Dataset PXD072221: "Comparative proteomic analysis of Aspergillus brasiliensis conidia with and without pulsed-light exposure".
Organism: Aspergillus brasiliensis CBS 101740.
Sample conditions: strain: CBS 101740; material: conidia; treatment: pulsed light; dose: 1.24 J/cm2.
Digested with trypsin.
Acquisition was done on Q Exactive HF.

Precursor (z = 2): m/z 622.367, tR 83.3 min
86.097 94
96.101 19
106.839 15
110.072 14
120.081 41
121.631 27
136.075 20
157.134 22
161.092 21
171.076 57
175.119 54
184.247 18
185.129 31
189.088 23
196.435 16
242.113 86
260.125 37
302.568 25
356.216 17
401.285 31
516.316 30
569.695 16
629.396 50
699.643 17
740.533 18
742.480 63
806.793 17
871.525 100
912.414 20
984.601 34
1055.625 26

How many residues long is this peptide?
Length: 11 residues.

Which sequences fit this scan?
TSAIELLDLIR [99%]

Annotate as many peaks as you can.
{"y7": 871.525, "immonium L/I": 86.097, "b3-H2O": 242.113, "y6": 742.480, "b2-H2O": 171.076, "y1": 175.119, "y5": 629.396, "b3": 260.125, "y8": 984.601, "y3": 401.285, "internal AI": 185.129, "y4": 516.316, "b2": 189.088, "internal AI-CO": 157.134, "a2": 161.092, "internal IEL": 356.216}

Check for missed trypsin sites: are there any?
No, none.

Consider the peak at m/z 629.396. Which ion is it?
Identity of m/z 629.396: y5 - the last 5 residues (LDLIR), charge 1+.